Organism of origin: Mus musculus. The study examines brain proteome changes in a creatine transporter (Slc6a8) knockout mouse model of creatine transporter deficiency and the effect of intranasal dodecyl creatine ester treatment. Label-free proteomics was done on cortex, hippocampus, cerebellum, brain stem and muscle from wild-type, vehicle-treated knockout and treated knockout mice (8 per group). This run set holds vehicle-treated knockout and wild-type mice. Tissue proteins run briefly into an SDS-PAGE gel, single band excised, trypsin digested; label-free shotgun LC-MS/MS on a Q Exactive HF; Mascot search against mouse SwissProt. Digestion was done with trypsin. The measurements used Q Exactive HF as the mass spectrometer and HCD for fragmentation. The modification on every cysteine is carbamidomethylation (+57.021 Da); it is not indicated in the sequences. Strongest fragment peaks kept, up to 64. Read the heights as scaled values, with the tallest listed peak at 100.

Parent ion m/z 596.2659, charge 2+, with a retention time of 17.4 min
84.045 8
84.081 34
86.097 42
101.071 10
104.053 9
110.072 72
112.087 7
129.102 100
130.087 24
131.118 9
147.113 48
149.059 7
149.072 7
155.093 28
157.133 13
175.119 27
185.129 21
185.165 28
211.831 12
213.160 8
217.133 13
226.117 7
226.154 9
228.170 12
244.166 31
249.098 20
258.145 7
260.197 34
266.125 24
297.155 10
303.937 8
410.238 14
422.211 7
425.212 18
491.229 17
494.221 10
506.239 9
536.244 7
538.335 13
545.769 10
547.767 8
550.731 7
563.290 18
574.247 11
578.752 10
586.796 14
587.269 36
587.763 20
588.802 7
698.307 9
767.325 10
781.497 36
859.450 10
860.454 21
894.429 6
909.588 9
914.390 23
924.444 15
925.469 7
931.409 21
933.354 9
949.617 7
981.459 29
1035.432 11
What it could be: no peptide assigned